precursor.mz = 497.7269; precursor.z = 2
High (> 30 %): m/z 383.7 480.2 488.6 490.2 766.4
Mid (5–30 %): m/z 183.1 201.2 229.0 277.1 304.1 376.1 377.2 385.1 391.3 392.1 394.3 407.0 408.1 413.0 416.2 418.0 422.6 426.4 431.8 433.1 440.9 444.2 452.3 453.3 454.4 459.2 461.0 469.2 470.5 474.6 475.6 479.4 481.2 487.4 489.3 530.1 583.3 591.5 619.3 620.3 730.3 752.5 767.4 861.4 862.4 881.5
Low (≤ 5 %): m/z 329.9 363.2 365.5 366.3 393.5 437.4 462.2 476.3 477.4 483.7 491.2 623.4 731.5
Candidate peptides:
- IDFEGEER | 99%
Modifications: none
Explained intensity: 52%
Cleavages seen: 6 of 7
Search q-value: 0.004
Measured neutral mass: 993.439 Da
What each peak is: y2 = 304.1; y3 = 433.1; y4 = 490.2; y5 = 619.3; y6 = 766.4; y6 2+ = 383.7; y7 = 881.5; b2 = 229.0; b3 = 376.1; y3-NH3 = 416.2; b4-H2O = 487.4; a2 = 201.2; prec-H2O 2+ = 488.6; y4 13C = 491.2; y5 13C = 620.3; y6 13C = 767.4

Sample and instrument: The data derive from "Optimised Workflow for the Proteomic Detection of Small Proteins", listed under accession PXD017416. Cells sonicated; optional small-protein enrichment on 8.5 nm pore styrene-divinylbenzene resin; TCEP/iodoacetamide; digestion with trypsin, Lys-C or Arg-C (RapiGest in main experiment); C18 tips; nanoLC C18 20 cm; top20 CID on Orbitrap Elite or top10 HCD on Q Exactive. Experimental condition: organism: Bacillus subtilis; strain: 168 trp+; material: cells; extract: Arg-C digest; method: LTQ Orbitrap Elite, CID. Digestion: trypsin. The fragmentation method was CID. Low-resolution MS/MS; allow 0.5 m/z on fragment masses.